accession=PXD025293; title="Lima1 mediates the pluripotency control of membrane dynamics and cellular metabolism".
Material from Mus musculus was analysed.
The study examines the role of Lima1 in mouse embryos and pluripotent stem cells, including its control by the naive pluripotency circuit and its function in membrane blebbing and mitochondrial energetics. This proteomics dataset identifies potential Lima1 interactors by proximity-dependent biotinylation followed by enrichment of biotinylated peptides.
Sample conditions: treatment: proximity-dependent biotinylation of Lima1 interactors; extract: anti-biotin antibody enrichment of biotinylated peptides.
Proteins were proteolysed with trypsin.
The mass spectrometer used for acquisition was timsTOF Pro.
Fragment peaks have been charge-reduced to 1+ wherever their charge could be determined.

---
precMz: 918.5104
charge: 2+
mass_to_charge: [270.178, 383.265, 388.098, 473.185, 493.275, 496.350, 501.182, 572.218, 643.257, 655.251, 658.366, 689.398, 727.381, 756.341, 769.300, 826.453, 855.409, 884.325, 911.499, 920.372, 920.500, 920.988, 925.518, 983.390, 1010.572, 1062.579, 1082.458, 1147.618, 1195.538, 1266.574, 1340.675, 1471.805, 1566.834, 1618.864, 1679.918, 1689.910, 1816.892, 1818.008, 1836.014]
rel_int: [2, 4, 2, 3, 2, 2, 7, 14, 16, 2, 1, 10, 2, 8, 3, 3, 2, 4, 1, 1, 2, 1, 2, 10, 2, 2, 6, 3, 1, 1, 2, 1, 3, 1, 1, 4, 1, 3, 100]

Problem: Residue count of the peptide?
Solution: 17 residues long.

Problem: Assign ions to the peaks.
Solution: 270.178 [b3]; 383.265 [b4]; 493.275 [y5]; 496.350 [b5]; 689.398 [y7]; 727.381 [y13++]; 826.453 [y8]; 911.499 [b8]; 925.518 [y9]; 1010.572 [b9]; 1062.579 [y10]; 1147.618 [b10]; 1340.675 [y12]; 1471.805 [b14]; 1566.834 [y14]; 1618.864 [b15]; 1679.918 [y15]; 1689.910 [b16]; 1836.014 [precursor]

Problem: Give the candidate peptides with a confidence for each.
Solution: GVIILYDHVHPVGAFAK
Estimated confidence: high
Also possible: n/a

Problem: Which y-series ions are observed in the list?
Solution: y5, y7, y8, y9, y10, y12, y13, y14 and y15.

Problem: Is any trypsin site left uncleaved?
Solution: No missed cleavages.

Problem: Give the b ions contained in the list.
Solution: b3, b4, b5, b8, b9, b10, b14, b15 and b16.